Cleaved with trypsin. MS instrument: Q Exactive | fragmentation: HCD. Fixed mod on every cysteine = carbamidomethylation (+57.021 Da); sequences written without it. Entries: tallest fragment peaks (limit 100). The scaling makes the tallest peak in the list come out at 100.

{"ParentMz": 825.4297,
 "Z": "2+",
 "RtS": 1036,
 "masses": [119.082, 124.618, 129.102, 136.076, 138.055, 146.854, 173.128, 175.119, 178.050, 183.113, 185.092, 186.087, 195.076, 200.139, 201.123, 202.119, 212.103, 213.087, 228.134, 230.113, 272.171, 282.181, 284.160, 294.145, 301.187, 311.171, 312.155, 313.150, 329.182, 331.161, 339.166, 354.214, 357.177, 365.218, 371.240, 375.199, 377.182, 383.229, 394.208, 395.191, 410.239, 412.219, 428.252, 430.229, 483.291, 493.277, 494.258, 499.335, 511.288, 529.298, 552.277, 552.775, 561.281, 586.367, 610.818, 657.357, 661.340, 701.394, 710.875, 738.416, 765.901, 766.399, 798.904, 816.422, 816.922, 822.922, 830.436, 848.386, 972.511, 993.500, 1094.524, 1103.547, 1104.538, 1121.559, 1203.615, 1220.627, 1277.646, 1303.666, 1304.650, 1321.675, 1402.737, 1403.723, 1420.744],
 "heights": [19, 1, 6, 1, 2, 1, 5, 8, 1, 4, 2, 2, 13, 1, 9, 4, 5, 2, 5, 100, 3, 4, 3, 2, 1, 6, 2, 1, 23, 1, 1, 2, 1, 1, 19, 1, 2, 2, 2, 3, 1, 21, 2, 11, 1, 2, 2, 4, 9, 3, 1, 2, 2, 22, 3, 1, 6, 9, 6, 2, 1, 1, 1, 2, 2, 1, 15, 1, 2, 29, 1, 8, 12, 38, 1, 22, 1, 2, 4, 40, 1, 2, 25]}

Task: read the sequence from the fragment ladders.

The precursor appears at m/z 825.4297 with charge 2+; its neutral mass is 1648.845 Da.

y series from the C-terminal end, starting value H2O + H+ (19.018):
y1 175.119: +156.101 = R
y3 371.240: +196.121 = tentatively P + V, order unknown
y4 499.335: +128.095 = K
y5 586.367: +87.032 = S
y6 701.394: +115.027 = D
y7 830.436: +129.042 = E
y8 993.500: +163.064 = Y
y9 1121.559: +128.059 = Q
y10 1220.627: +99.068 = V
y11 1321.675: +101.048 = T
y12 1420.744: +99.069 = V
Remaining mass between the last y ion and MH+: 229.11 = tentatively Q + T, order unknown

b-ion series, N-terminus onward, starting at 1.007 (a proton):
b2 230.113: +229.106 = tentatively Q + T, order unknown
b3 329.182: +99.069 = V
b4 430.229: +101.047 = T
b5 529.298: +99.069 = V
b6 657.357: +128.059 = Q

Combined: <229.106>VTVQYEDSK<196.121>R. These steps give only the mass of each gap.

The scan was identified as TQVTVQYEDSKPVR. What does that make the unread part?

- TQ: calculated 229.106, observed 229.106
- PV: calculated 196.121, observed 196.121
Total: 1648.842 Da calculated, 1648.845 Da from the precursor.

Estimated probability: 0.99
Assignments:
immonium Y	136.076
int(VT-CO)	173.128
y1	175.119
int(VT-H2O)	183.113
int(QV-CO)	200.139
int(VT)	201.123
a2	202.119
b2-H2O	212.103
b2-NH3	213.087
int(QV)	228.134
b2	230.113
a3	301.187
b3-H2O	311.171
b3-NH3	312.155
int(DSK-H2O)	313.150
b3	329.182
int(DSK)	331.161
y3-NH3	354.214
y3	371.240
b4-H2O	412.219
int(QVTV)	428.252
b4	430.229
y4	499.335
b5-H2O	511.288
b5	529.298
y9-H2O^2	552.277
y9^2	561.281
y5	586.367
y10^2	610.818
b6	657.357
y11^2	661.340
y6	701.394
y12^2	710.875
y13-H2O^2	765.901
y13-H2O^2 iso1	766.399
prec-H2O^2	816.422
prec-NH3^2	816.922
y7	830.436
y8	993.500
y9-H2O	1103.547
y9-NH3	1104.538
y9	1121.559
y10	1220.627
y11-H2O	1303.666
y11-NH3	1304.650
y11	1321.675
y12-H2O	1402.737
y12-NH3	1403.723
y12	1420.744